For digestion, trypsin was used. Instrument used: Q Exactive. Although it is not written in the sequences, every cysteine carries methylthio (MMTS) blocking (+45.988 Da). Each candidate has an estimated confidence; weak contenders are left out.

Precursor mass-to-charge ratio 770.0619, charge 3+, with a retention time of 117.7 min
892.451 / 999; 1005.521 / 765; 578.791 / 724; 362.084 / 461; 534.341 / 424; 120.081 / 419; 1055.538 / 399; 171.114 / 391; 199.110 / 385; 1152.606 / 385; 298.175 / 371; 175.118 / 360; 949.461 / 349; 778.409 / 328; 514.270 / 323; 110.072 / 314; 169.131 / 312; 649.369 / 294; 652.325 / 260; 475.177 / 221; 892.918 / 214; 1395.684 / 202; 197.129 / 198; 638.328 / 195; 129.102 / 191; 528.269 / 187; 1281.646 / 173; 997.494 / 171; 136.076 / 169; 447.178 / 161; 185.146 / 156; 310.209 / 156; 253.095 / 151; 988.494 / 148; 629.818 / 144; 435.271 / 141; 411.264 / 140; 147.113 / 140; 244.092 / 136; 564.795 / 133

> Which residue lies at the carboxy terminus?
Arginine, symbol R.

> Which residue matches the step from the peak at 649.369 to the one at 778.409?
Spacing 129.040 -> glutamate (E), residue mass 129.043.

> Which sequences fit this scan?
TPVLLHDHNEFLNEDVFLR
Confidence: almost certain, 99%

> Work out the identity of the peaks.
892.451,y7
578.791,b10 2+
534.341,y4
120.081,immonium F
1055.538,y17 2+
171.114,a2
199.110,b2
1152.606,y9
298.175,b3
175.118,y1
949.461,y15 2+
778.409,y6
514.270,b9 2+
110.072,immonium H
649.369,y5
652.325,b11 2+
892.918,y14 2+
1395.684,y11
197.129,int(PV)
1281.646,y10
997.494,y16-NH3 2+
253.095,int(HD)
435.271,y3
411.264,b4
244.092,int(NE)